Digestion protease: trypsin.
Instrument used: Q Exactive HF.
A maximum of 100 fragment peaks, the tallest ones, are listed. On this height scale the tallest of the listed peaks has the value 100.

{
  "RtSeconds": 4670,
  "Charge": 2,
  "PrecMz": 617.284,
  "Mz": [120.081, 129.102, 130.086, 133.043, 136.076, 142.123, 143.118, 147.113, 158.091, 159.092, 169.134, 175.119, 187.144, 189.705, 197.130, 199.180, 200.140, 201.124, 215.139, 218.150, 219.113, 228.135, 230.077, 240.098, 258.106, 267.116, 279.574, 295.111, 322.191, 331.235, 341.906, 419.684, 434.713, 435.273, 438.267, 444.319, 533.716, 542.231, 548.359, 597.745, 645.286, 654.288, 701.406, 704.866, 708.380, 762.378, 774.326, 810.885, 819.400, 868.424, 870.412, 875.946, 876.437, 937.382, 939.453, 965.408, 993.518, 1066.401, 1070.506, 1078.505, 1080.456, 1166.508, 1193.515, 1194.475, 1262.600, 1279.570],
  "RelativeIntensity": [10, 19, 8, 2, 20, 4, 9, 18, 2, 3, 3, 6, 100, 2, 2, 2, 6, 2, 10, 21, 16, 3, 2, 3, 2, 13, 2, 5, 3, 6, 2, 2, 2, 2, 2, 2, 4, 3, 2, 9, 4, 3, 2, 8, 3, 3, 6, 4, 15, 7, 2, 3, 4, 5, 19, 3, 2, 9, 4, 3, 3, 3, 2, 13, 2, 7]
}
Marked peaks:
175.119 y1 +R
322.191 y2 +F
435.273 y3 +L
548.359 y4 +L
708.380 y5 +C(cam)
868.424 y6 +C(cam)
434.713 y6^2+
939.453 y7 +A
1070.506 y8 +M
295.111 b2 +YM
158.091 y1-NH3
267.116 a2
120.081 immonium F
133.043 immonium C(cam)
136.076 immonium Y
Putative peptide: YMAC(cam)C(cam)LLFR [99%]
Modified residues: carbamidomethylation on C4 and carbamidomethylation on C5 | Molecular formula: C54H84N14O13S3 | Intensity explained: 21% | Cleavages seen: 8 of 8 | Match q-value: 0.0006 | Neutral mass: 1232.553 Da | Order not fixed by the main ion series: none